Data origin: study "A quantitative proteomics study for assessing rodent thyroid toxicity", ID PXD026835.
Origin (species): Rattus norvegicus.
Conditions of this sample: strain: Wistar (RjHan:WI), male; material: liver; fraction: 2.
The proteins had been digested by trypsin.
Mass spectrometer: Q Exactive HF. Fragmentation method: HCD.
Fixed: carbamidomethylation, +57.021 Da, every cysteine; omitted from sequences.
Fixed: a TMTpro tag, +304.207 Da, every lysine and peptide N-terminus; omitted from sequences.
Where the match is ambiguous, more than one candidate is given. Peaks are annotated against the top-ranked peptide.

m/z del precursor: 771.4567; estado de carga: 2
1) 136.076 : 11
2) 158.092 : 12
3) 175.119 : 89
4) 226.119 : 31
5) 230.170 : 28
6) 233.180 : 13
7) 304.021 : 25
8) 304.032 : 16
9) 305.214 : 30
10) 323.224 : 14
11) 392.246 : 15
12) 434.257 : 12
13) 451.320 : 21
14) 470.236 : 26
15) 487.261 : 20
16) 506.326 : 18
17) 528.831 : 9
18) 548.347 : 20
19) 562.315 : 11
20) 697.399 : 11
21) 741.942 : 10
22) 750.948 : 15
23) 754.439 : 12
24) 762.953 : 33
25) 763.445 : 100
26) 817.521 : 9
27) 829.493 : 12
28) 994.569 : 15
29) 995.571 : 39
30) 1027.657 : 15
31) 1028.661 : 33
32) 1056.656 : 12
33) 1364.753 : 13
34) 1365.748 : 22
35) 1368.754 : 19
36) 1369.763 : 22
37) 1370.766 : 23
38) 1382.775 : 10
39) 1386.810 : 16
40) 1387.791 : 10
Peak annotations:
158.092 y1-17
175.119 y1
305.214 whole tag
392.246 b1
470.236 y4-17
487.261 y4
548.347 b2
697.399 y6
994.569 y9
Leading candidate: SRPSLPLPQSR (prob. 0.99)
Mods: only the fixed ones; Chemical formula: C61[13C]7H117N19[15N]2O19; Mass error: -1.4 ppm; From protein: Fructose-1,6-bisphosphatase 1 (Fbp1, P19112); Measured neutral mass: 1540.899 Da